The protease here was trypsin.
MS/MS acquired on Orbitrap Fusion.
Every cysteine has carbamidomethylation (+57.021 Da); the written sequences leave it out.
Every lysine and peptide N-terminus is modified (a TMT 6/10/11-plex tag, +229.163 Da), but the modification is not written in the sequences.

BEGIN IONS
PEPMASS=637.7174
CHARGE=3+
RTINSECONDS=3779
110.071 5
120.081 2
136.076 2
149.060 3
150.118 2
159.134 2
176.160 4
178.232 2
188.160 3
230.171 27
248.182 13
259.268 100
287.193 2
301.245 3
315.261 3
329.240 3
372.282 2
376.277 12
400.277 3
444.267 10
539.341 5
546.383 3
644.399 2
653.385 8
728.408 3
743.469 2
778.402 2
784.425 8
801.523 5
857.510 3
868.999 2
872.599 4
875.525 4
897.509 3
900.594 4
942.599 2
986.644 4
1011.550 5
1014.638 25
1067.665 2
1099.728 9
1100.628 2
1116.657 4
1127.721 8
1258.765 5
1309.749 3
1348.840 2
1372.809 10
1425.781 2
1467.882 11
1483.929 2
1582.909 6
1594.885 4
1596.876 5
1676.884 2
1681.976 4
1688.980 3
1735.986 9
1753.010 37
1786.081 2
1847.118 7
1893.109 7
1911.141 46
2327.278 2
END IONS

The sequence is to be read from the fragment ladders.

With m/z 637.7174 and charge 3+, the precursor has a neutral mass of 1910.130 Da.

y series, C-terminal residue first, counted from water plus a proton (19.018):
y1 376.277: +357.259 = K(+229.16)
y2 539.341: +163.064 = Y
y3 653.385: +114.044 = N
y4 784.425: +131.040 = M
y5 897.509: +113.084 = L/I
y6 1011.550: +114.041 = N
y8 1467.882: +456.332 = possibly K(+229.16) + V (order not shown)
y9 1582.909: +115.027 = D
From the final y ion to the whole peptide (MH+): 328.23 = V with the terminal +229.16

b ladder, read from the N-terminal end, beginning with a proton (1.007):
b1 329.240: +328.233 = V with the terminal +229.16
b2 444.267: +115.027 = D
b3 801.523: +357.256 = K(+229.16)
b4 900.594: +99.071 = V
b5 1014.638: +114.044 = N
b6 1127.721: +113.083 = L/I
b7 1258.765: +131.044 = M
b8 1372.809: +114.044 = N
Remaining mass between the last b ion and MH+ - H2O: 520.32 = possibly K(+229.16) + Y (order not shown)

The matching peptide is VDKVNIMNYK; 1910.127 Da is its calculated mass. Caveat: nothing in these steps tells L from I.

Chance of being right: 99%
Fragment assignments: imm Y 136.08, tag ion 230.17, a1 301.25, b1 329.24, y1 376.28, b2 444.27, y2 539.34, y3 653.39, y4 784.43, b3 801.52, a4 872.60, y5 897.51, b4 900.59, a5 986.64, y6 1011.55, b5 1014.64, a6 1099.73, b6 1127.72, b7 1258.77, b8 1372.81, y8 1467.88, y9 1582.91, precursor 1911.14